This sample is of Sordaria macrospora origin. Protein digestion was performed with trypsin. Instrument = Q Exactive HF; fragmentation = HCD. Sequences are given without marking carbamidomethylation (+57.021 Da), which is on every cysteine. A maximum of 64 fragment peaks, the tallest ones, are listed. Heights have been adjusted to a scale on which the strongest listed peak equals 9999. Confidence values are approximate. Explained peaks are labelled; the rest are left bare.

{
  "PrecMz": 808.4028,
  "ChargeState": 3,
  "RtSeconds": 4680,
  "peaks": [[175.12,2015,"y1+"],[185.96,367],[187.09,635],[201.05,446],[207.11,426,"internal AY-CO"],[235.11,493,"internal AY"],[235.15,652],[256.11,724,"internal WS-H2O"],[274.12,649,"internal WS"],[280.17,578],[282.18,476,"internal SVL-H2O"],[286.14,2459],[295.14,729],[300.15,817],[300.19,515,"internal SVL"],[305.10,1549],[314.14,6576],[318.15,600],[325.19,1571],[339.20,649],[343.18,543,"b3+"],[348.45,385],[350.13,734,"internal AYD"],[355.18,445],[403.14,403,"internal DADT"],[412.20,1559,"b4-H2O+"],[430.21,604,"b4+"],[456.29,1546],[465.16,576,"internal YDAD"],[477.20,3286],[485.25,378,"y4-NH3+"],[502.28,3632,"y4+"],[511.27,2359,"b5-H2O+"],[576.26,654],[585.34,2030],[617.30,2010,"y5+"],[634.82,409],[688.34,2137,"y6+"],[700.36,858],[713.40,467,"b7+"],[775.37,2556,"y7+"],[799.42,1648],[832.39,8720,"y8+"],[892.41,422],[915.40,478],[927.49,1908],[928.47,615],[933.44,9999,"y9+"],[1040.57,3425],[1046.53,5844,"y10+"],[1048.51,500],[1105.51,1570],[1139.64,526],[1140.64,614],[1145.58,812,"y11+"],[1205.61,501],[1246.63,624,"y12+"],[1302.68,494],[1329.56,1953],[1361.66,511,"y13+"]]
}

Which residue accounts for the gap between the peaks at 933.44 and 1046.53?
A gap of 113.09 fits leucine or isoleucine (L/I), residue mass 113.08.

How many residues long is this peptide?
Length: 23 residues.

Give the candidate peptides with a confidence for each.
GVWSVLAYDADTVITGSADNNVR
Confidence: secure

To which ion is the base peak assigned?
The ion y9+ gives the peak at m/z 933.44; it corresponds to the last 9 residues (TGSADNNVR), charge 1+.

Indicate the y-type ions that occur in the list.
y1, y4, y5, y6, y7, y8, y9, y10, y11, y12 and y13.

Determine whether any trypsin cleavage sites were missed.
Zero missed sites.